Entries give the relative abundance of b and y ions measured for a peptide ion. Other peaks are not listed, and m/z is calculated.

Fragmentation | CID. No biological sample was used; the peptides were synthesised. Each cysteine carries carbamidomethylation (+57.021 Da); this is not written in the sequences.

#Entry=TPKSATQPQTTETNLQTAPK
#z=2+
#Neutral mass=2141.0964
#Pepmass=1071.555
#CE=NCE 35
> Mz 327.203 Int 2 <b3>
> Mz 416.250 Int 2 <y4>
> Mz 485.272 Int 3 <b5>
> Mz 544.309 Int 3 <y5>
> Mz 586.320 Int 4 <b6>
> Mz 657.393 Int 1 <y6>
> Mz 714.378 Int 35 <b7>
> Mz 771.436 Int 3 <y7>
> Mz 872.484 Int 6 <y8>
> Mz 908.458 Int 1 <y17++>
> Mz 939.489 Int 4 <b9>
> Mz 949.976 Int 3 <b18++>
> Mz 972.505 Int 57 <y18++>
> Mz 998.503 Int 1 <b19++>
> Mz 1001.526 Int 5 <y9>
> Mz 1021.032 Int 5 <y19++>
> Mz 1040.537 Int 13 <b10>
> Mz 1102.574 Int 6 <y10>
> Mz 1141.585 Int 2 <b11>
> Mz 1203.622 Int 6 <y11>
> Mz 1270.627 Int 4 <b12>
> Mz 1331.680 Int 2 <y12>
> Mz 1428.733 Int 100 <y13>
> Mz 1485.718 Int 2 <b14>
> Mz 1556.792 Int 6 <y14>
> Mz 1598.802 Int 3 <b15>
> Mz 1657.839 Int 8 <y15>
> Mz 1726.861 Int 3 <b16>
> Mz 1728.876 Int 4 <y16>
> Mz 1815.908 Int 6 <y17>
> Mz 1827.908 Int 2 <b17>
> Mz 1898.945 Int 7 <b18>

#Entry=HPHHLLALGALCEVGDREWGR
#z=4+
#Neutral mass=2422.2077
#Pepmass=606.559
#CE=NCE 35
> Mz 235.119 Int 8 <b2>
> Mz 255.122 Int 3 <b4++>
> Mz 311.664 Int 17 <b5++>
> Mz 352.185 Int 3 <y5++>
> Mz 368.206 Int 24 <b6++>
> Mz 372.178 Int 2 <b3>
> Mz 403.725 Int 44 <b7++>
> Mz 418.220 Int 4 <y3>
> Mz 421.856 Int 2 <y10+++>
> Mz 438.210 Int 3 <y7++>
> Mz 459.551 Int 4 <y11+++>
> Mz 460.267 Int 37 <b8++>
> Mz 483.230 Int 2 <y12+++>
> Mz 487.744 Int 5 <y8++>
> Mz 488.777 Int 17 <b9++>
> Mz 502.237 Int 2 <y13+++>
> Mz 509.237 Int 7 <b4>
> Mz 516.942 Int 4 <b14+++>
> Mz 524.296 Int 14 <b10++>
> Mz 539.932 Int 10 <y14+++>
> Mz 547.262 Int 1 <y4>
> Mz 552.265 Int 4 <y9++>
> Mz 563.611 Int 2 <y15+++>
> Mz 574.291 Int 4 <b16+++>
> Mz 580.838 Int 9 <b11++>
> Mz 622.321 Int 4 <b5>
> Mz 626.325 Int 1 <b17+++>
> Mz 632.280 Int 14 <y10++>
> Mz 639.000 Int 2 <y17+++>
> Mz 660.853 Int 2 <b12++>
> Mz 669.339 Int 3 <b18+++>
> Mz 684.686 Int 9 <y18+++>
> Mz 688.822 Int 20 <y11++>
> Mz 703.363 Int 3 <y5>
> Mz 724.341 Int 20 <y12++>
> Mz 725.375 Int 9 <b13++>
> Mz 730.373 Int 16 <y19+++>
> Mz 731.365 Int 10 <b19+++>
> Mz 735.405 Int 3 <b6>
> Mz 750.373 Int 1 <b20+++>
> Mz 752.852 Int 100 <y13++>
> Mz 762.724 Int 28 <y20+++>
> Mz 774.909 Int 2 <b14++>
> Mz 803.420 Int 4 <b15++>
> Mz 806.442 Int 6 <b7>
> Mz 809.394 Int 37 <y14++>
> Mz 818.390 Int 1 <y6>
> Mz 844.912 Int 52 <y15++>
> Mz 860.933 Int 2 <b16++>
> Mz 901.454 Int 26 <y16++>
> Mz 919.526 Int 1 <b8>
> Mz 957.996 Int 5 <y17++>
> Mz 1026.526 Int 3 <y18++>

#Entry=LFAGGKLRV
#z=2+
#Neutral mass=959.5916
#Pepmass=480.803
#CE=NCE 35
> Mz 261.160 Int 28 <b2>
> Mz 274.187 Int 3 <y2>
> Mz 286.698 Int 3 <y5++>
> Mz 315.208 Int 9 <y6++>
> Mz 332.197 Int 7 <b3>
> Mz 350.727 Int 100 <y7++>
> Mz 387.271 Int 10 <y3>
> Mz 389.218 Int 2 <b4>
> Mz 422.264 Int 27 <b8++>
> Mz 424.261 Int 59 <y8++>
> Mz 446.240 Int 2 <b5>
> Mz 515.366 Int 4 <y4>
> Mz 572.388 Int 11 <y5>
> Mz 574.335 Int 2 <b6>
> Mz 629.409 Int 37 <y6>
> Mz 687.419 Int 2 <b7>
> Mz 700.446 Int 79 <y7>
> Mz 843.520 Int 3 <b8>
> Mz 847.515 Int 2 <y8>

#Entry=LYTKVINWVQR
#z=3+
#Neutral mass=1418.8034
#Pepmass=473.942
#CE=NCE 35
> Mz 175.119 Int 9 <y1>
> Mz 201.627 Int 36 <y3++>
> Mz 253.652 Int 1 <b4++>
> Mz 277.155 Int 18 <b2>
> Mz 294.666 Int 33 <y4++>
> Mz 303.178 Int 20 <y2>
> Mz 351.688 Int 19 <y5++>
> Mz 359.729 Int 9 <b6++>
> Mz 378.202 Int 5 <b3>
> Mz 402.246 Int 74 <y3>
> Mz 408.230 Int 45 <y6++>
> Mz 416.750 Int 77 <b7++>
> Mz 457.764 Int 11 <y7++>
> Mz 509.790 Int 12 <b8++>
> Mz 521.811 Int 2 <y8++>
> Mz 559.324 Int 19 <b9++>
> Mz 572.335 Int 75 <y9++>
> Mz 588.325 Int 100 <y4>
> Mz 605.366 Int 9 <b5>
> Mz 623.353 Int 5 <b10++>
> Mz 653.867 Int 15 <y10++>
> Mz 702.368 Int 7 <y5>
> Mz 718.450 Int 2 <b6>
> Mz 815.452 Int 18 <y6>
> Mz 832.493 Int 14 <b7>
> Mz 1018.572 Int 1 <b8>

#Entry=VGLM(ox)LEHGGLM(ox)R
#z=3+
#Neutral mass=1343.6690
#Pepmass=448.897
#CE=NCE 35
> Mz 157.097 Int 2 <b2>
> Mz 343.674 Int 3 <y6++>
> Mz 398.705 Int 5 <b7++>
> Mz 408.195 Int 2 <y7++>
> Mz 417.217 Int 1 <b4>
> Mz 464.737 Int 5 <y8++>
> Mz 538.255 Int 12 <y9++>
> Mz 549.281 Int 4 <y5>
> Mz 594.797 Int 30 <y10++>
> Mz 623.308 Int 100 <y11++>

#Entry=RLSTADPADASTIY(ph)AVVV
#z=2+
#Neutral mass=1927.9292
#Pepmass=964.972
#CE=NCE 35
> Mz 357.224 Int 2 <b3>
> Mz 387.260 Int 1 <y4>
> Mz 499.749 Int 2 <b10++>
> Mz 529.309 Int 5 <b5>
> Mz 630.290 Int 2 <y5>
> Mz 644.336 Int 24 <b6>
> Mz 650.331 Int 4 <b13++>
> Mz 741.389 Int 1 <b7>
> Mz 771.845 Int 17 <b14++>
> Mz 807.364 Int 46 <b15++>
> Mz 812.426 Int 7 <b8>
> Mz 844.422 Int 2 <y7>
> Mz 856.898 Int 100 <b16++>
> Mz 906.432 Int 32 <b17++>
> Mz 927.453 Int 2 <b9>
> Mz 998.490 Int 5 <b10>
> Mz 1085.522 Int 3 <b11>
> Mz 1117.518 Int 1 <y10>
> Mz 1186.570 Int 5 <b12>
> Mz 1285.608 Int 6 <y12>
> Mz 1299.654 Int 17 <b13>
> Mz 1613.721 Int 2 <b15>

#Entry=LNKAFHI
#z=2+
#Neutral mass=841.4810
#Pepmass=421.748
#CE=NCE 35
> Mz 132.102 Int 9 <y1>
> Mz 228.134 Int 20 <b2>
> Mz 269.161 Int 8 <y2>
> Mz 308.184 Int 14 <y5++>
> Mz 356.229 Int 59 <b3>
> Mz 365.206 Int 100 <y6++>
> Mz 416.229 Int 6 <y3>
> Mz 427.266 Int 2 <b4>
> Mz 487.266 Int 33 <y4>
> Mz 574.335 Int 6 <b5>
> Mz 615.361 Int 39 <y5>
> Mz 711.394 Int 38 <b6>
> Mz 729.404 Int 14 <y6>

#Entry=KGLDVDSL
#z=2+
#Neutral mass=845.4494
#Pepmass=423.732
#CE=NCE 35
> Mz 132.102 Int 6 <y1>
> Mz 219.134 Int 12 <y2>
> Mz 299.208 Int 4 <b3>
> Mz 334.161 Int 14 <y3>
> Mz 358.185 Int 8 <b7++>
> Mz 414.235 Int 100 <b4>
> Mz 433.229 Int 4 <y4>
> Mz 513.303 Int 29 <b5>
> Mz 548.256 Int 4 <y5>
> Mz 628.330 Int 22 <b6>
> Mz 715.362 Int 45 <b7>

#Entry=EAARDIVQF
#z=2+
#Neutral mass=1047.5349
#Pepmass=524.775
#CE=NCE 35
> Mz 166.086 Int 14 <y1>
> Mz 201.087 Int 1 <b2>
> Mz 294.145 Int 40 <y2>
> Mz 378.206 Int 5 <b7++>
> Mz 393.213 Int 14 <y3>
> Mz 424.735 Int 2 <y7++>
> Mz 428.225 Int 13 <b4>
> Mz 442.235 Int 100 <b8++>
> Mz 506.297 Int 6 <y4>
> Mz 656.336 Int 13 <b6>
> Mz 755.405 Int 53 <b7>
> Mz 777.425 Int 1 <y6>
> Mz 848.462 Int 2 <y7>
> Mz 883.463 Int 18 <b8>

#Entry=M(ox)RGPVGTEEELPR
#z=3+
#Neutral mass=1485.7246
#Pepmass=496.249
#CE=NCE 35
> Mz 175.119 Int 5 <y1>
> Mz 272.172 Int 73 <y2>
> Mz 279.147 Int 10 <b5++>
> Mz 304.144 Int 3 <b2>
> Mz 307.658 Int 3 <b6++>
> Mz 322.174 Int 12 <y5++>
> Mz 358.181 Int 25 <b7++>
> Mz 361.165 Int 3 <b3>
> Mz 385.256 Int 58 <y3>
> Mz 386.695 Int 22 <y6++>
> Mz 422.703 Int 90 <b8++>
> Mz 437.219 Int 15 <y7++>
> Mz 465.730 Int 32 <y8++>
> Mz 487.224 Int 53 <b9++>
> Mz 514.298 Int 78 <y4>
> Mz 515.264 Int 19 <y9++>
> Mz 551.745 Int 49 <b10++>
> Mz 557.286 Int 61 <b5>
> Mz 592.301 Int 3 <y11++>
> Mz 608.287 Int 76 <b11++>
> Mz 614.308 Int 32 <b6>
> Mz 643.341 Int 100 <y5>
> Mz 656.814 Int 5 <b12++>
> Mz 715.356 Int 17 <b7>
> Mz 772.384 Int 20 <y6>
> Mz 844.398 Int 10 <b8>
> Mz 930.453 Int 5 <y8>

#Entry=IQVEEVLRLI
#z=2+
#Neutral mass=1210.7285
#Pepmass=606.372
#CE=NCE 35
> Mz 242.150 Int 19 <b2>
> Mz 245.186 Int 18 <y2>
> Mz 341.218 Int 8 <b3>
> Mz 401.287 Int 32 <y3>
> Mz 470.261 Int 9 <b4>
> Mz 484.282 Int 100 <b8++>
> Mz 485.800 Int 3 <y8++>
> Mz 514.371 Int 21 <y4>
> Mz 540.824 Int 65 <b9++>
> Mz 549.830 Int 6 <y9++>
> Mz 613.440 Int 8 <y5>
> Mz 698.372 Int 10 <b6>
> Mz 742.482 Int 11 <y6>
> Mz 811.456 Int 15 <b7>
> Mz 871.525 Int 25 <y7>
> Mz 967.557 Int 53 <b8>
> Mz 970.593 Int 54 <y8>
> Mz 1080.641 Int 8 <b9>